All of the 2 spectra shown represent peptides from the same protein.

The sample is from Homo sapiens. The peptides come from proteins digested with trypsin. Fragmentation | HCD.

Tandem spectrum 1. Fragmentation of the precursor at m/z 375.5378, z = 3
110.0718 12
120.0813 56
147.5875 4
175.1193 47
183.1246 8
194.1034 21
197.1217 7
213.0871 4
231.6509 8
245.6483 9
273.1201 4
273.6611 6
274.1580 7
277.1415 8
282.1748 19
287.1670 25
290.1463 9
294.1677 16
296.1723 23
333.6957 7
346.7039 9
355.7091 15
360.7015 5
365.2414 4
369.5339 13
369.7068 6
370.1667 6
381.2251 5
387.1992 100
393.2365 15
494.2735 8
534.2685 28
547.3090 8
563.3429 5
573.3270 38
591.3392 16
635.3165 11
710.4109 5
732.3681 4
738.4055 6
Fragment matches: y3 = 387.20; Imm-F = 120.08; y1 = 175.12; b5-H2O = 573.33; y4 = 534.27; b5-H2O²⁺ = 287.17; b5²⁺ = 296.17; y3²⁺ = 194.10; b5 = 591.34; b2 = 294.17; b3 = 393.24; prec-H2O³⁺ = 369.53; Imm-H = 110.07; y5 = 635.32; b4²⁺ = 245.65; y2 = 290.15; y8²⁺ = 494.27; b2-NH3 = 277.14; b3²⁺ = 197.12; b6²⁺ = 369.71; b6 = 738.41; a6 = 710.41; a5 = 563.34; b6-H2O²⁺ = 360.70; b2²⁺ = 147.59; y6 = 732.37; a3 = 365.24; internal PD = 213.09; y2-NH3 = 273.12
Leading candidate: HRVPTFPDR [high]

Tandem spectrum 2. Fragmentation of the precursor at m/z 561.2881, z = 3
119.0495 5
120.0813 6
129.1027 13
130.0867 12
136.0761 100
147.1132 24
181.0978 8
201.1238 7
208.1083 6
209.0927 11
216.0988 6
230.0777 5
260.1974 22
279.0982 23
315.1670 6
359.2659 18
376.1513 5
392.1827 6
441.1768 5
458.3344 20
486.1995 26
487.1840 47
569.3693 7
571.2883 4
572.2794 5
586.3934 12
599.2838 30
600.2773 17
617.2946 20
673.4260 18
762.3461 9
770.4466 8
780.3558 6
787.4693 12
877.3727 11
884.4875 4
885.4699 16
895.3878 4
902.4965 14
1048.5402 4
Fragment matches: Imm-Y = 136.08; b4-NH3 = 487.18; b5-H2O = 599.28; b4-H2O = 486.20; y1 = 147.11; internal YD = 279.10; y2 = 260.20; y4 = 458.33; b5 = 617.29; y3 = 359.27; y6 = 673.43; y8-NH3 = 885.47; y8 = 902.50; y1-H2O = 129.10; y7 = 787.47; y1-NH3 = 130.09; y5 = 586.39; b2-NH3 = 209.09; b7-H2O = 877.37; b6-H2O = 762.35; y7-NH3 = 770.45; y5-NH3 = 569.37; internal SQV = 315.17; b2-H2O = 208.11; internal SQ = 216.10; b6 = 780.36; internal YDL = 392.18; internal PYD = 376.15; internal DN = 230.08; b7 = 895.39; y8-H2O = 884.49; y9-NH3 = 1048.54
Leading candidate: QPYDLYDNSQVVLK [high]

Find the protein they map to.
Cytoplasmic tyrosine-protein kinase BMX (BMX, P51813).

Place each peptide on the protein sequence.
HRVPTFPDR (161-169), QPYDLYDNSQVVLK (611-624).

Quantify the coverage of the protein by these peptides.
A total of 23 of 675 residues (3%).